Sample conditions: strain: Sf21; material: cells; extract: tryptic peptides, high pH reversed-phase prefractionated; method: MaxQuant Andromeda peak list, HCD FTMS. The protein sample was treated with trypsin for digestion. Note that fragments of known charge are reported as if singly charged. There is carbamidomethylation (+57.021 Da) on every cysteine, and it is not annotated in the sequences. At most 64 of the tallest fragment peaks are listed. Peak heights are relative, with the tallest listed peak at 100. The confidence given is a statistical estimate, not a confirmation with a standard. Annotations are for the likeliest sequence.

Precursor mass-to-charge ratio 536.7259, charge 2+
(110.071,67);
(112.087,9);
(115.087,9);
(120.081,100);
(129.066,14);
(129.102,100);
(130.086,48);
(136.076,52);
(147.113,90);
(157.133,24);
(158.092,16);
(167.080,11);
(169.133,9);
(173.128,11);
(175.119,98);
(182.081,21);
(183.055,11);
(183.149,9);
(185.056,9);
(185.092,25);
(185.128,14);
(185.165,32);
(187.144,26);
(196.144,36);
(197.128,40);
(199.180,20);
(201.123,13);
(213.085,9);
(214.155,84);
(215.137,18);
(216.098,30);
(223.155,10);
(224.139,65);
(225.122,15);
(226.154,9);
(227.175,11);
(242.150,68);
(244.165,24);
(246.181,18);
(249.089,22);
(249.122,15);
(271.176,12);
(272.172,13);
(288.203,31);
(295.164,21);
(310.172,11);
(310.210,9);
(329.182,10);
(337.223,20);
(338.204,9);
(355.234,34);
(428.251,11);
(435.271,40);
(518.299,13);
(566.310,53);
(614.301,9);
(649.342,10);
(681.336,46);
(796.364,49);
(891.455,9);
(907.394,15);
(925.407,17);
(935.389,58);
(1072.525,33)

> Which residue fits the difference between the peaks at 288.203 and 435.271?
A residue mass of 147.068, that of phenylalanine (F), matches the observed gap of 147.068.

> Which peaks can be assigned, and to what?
112.087 -> imm R-NH3 | 120.081 -> imm F | 158.092 -> y1-NH3 | 175.119 -> y1 | 213.085 -> b2-CH4SO | 249.089 -> a2 | 271.176 -> y2-NH3 | 288.203 -> y2 | 435.271 -> y3 | 566.310 -> y4 | 681.336 -> y5 | 796.364 -> y6 | 907.394 -> y7-H2O | 925.407 -> y7

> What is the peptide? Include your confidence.
M(+15.99)EDDMFLR 0.99

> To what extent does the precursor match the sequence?
The expected m/z is 536.7255, making the error +0.7 ppm.

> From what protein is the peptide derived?
DNA-directed RNA polymerase subunit (LOC118270285, A0A2H1W8D6, Spodoptera frugiperda), residues 1270 to 1277; number of other genes with the same peptide: 1.